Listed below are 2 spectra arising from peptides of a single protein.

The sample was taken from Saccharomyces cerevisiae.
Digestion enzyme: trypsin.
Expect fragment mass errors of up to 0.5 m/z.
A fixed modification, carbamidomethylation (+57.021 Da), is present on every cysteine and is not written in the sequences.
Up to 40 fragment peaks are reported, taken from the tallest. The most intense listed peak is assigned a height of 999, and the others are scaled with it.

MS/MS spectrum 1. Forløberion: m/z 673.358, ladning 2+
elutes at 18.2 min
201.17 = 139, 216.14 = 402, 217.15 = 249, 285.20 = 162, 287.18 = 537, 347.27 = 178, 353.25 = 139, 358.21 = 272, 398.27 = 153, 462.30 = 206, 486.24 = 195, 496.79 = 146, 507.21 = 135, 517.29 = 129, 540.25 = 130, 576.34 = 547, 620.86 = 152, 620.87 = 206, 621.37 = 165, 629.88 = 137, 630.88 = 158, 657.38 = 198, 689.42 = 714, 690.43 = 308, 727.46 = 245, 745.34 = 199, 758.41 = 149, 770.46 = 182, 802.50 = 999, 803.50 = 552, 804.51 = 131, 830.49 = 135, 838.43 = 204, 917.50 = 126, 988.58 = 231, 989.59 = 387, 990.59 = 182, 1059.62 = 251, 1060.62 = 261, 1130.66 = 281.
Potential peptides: {"SQAAWLLNDTVK": 0.99}
Interpreted peaks:
201.17 = 139 (n/a), 216.14 = 402 (b(2)), 217.15 = 249 (n/a), 285.20 = 162 (n/a), 287.18 = 537 (b(3)), 347.27 = 178 (y(3)), 353.25 = 139 (n/a), 358.21 = 272 (b(4)), 398.27 = 153 (n/a), 462.30 = 206 (y(4)), 486.24 = 195 (n/a), 496.79 = 146 (n/a), 507.21 = 135 (n/a), 517.29 = 129 (n/a), 540.25 = 130 (n/a), 576.34 = 547 (y(5)), 620.86 = 152 (n/a), 620.87 = 206 (n/a), 621.37 = 165 (n/a), 629.88 = 137 (y(11) 2+), 630.88 = 158 (n/a), 657.38 = 198 (b(6)), 689.42 = 714 (y(6)), 690.43 = 308 (y(6) 13C), 727.46 = 245 (n/a), 745.34 = 199 (n/a), 758.41 = 149 (n/a), 770.46 = 182 (b(7)), 802.50 = 999 (y(7)), 803.50 = 552 (y(7) 13C), 804.51 = 131 (n/a), 830.49 = 135 (n/a), 838.43 = 204 (n/a), 917.50 = 126 (n/a), 988.58 = 231 (y(8)), 989.59 = 387 (n/a), 990.59 = 182 (n/a), 1059.62 = 251 (y(9)), 1060.62 = 261 (n/a), 1130.66 = 281 (y(10)).

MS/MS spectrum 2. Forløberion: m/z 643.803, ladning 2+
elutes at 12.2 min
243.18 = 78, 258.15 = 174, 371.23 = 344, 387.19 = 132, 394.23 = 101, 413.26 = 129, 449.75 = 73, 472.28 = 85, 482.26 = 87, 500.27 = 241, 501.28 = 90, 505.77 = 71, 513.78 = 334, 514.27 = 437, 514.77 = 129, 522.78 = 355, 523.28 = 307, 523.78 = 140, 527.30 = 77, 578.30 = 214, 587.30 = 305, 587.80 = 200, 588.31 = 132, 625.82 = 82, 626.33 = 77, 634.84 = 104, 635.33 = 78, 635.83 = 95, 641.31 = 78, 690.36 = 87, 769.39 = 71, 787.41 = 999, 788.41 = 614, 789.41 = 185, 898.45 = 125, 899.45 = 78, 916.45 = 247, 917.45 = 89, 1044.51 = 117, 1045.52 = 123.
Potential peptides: {"IEQEPYNEHK": 0.99}
Interpreted peaks:
243.18 = 78 (b(2)), 258.15 = 174 (n/a), 371.23 = 344 (b(3)), 387.19 = 132 (n/a), 394.23 = 101 (y(6) 2+), 413.26 = 129 (y(3)), 449.75 = 73 (y(7)-H2O 2+), 472.28 = 85 (a(4)), 482.26 = 87 (b(4)-H2O), 500.27 = 241 (b(4)), 501.28 = 90 (b(4) 13C), 505.77 = 71 (n/a), 513.78 = 334 (y(8)-H2O 2+), 514.27 = 437 (n/a), 514.77 = 129 (n/a), 522.78 = 355 (y(8) 2+), 523.28 = 307 (n/a), 523.78 = 140 (n/a), 527.30 = 77 (y(4)), 578.30 = 214 (y(9)-H2O 2+), 587.30 = 305 (y(9) 2+), 587.80 = 200 (n/a), 588.31 = 132 (n/a), 625.82 = 82 (n/a), 626.33 = 77 (n/a), 634.84 = 104 (parent-H2O 2+), 635.33 = 78 (n/a), 635.83 = 95 (n/a), 641.31 = 78 (n/a), 690.36 = 87 (y(5)), 769.39 = 71 (y(6)-H2O), 787.41 = 999 (y(6)), 788.41 = 614 (y(6) 13C), 789.41 = 185 (n/a), 898.45 = 125 (y(7)-H2O), 899.45 = 78 (n/a), 916.45 = 247 (y(7)), 917.45 = 89 (y(7) 13C), 1044.51 = 117 (y(8)), 1045.52 = 123 (n/a).

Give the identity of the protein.
ATP-dependent bile acid permease (YBT1, P32386).